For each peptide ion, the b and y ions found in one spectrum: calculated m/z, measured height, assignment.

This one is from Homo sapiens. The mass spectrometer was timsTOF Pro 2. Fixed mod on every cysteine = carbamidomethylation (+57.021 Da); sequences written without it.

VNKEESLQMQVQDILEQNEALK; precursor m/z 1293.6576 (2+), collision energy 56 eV
342.214 100 b3
600.299 58 b5
702.378 24 y6
831.421 64 y7
944.505 6 y8
1057.589 29 y9
1059.514 17 b9
1172.616 51 y10
1399.743 40 y12

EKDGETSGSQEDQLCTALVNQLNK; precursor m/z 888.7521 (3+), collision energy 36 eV
261.156 34 y2
374.240 56 y3
502.298 41 y4
510.217 28 b10^2
559.236 72 b5
574.739 60 b11^2
580.808 54 y10^2
616.341 100 y5
637.350 35 y11^2
660.284 49 b6
696.281 50 b13^2
715.410 77 y6
747.316 17 b7
752.824 40 b14^2
804.337 21 b8
828.494 27 y7
832.839 36 b15^2
883.363 44 b16^2
891.369 17 b9
899.531 32 y8
918.881 40 b17^2
975.423 26 b18^2
1000.579 58 y9
1019.428 35 b10
1024.958 4 b19^2
1081.979 7 b20^2
1146.008 19 b21^2
1146.542 10 y21^2
1148.470 28 b11
1160.609 28 y10
1204.056 36 y22^2
1504.640 25 b14

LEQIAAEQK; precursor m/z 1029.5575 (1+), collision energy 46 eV
475.251 89 y4
484.277 100 b4
546.288 98 y5
555.314 46 b5
626.351 90 b6
659.372 96 y6
755.393 79 b7
787.431 9 y7
883.452 64 b8